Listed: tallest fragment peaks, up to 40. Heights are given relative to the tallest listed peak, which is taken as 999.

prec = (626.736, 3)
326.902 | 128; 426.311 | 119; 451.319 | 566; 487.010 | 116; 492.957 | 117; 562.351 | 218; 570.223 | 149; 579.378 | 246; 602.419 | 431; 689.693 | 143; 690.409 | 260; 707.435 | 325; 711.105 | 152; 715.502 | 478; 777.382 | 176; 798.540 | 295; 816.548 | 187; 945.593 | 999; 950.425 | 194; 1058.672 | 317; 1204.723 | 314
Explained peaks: 451.32 [y1], 579.38 [y2], 707.44 [y3], 602.42 [b3], 715.50 [b4], 816.55 [b5], 945.59 [b6], 1058.67 [b7], 562.35 [y2-17], 690.41 [y3-17], 798.54 [b5-18]
Top candidate: [TMTpro]-LLAITELLQQK[TMTpro]
Conf.: near certain
Other possibilities: none
Mods: a TMTpro tag on the N-terminus and a TMTpro tag on K11; Intensity explained: 73%; Backbone bonds with an ion: 8 of 10; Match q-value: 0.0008; Protein: Ras GTPase-activating protein 1 (RASA1, P20936); Position in protein: 1026-1036; Taxon: Homo sapiens; Observed mass: 1877.186 Da; Residues the ladder does not order: L1-A3

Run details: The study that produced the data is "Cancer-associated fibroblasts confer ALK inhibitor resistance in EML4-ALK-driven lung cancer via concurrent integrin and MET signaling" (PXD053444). The biological material was derived from Homo sapiens. Experimental condition: run type: fraction series; extract: whole proteome (no phospho-enrichment); tmt channels: vehicle (DMSO) or ALK inhibitor (AL1), monoculture or coculture with fibroblasts, 4 replicates each; fraction: 11. Digested with trypsin. Mass spectrometer: Q Exactive.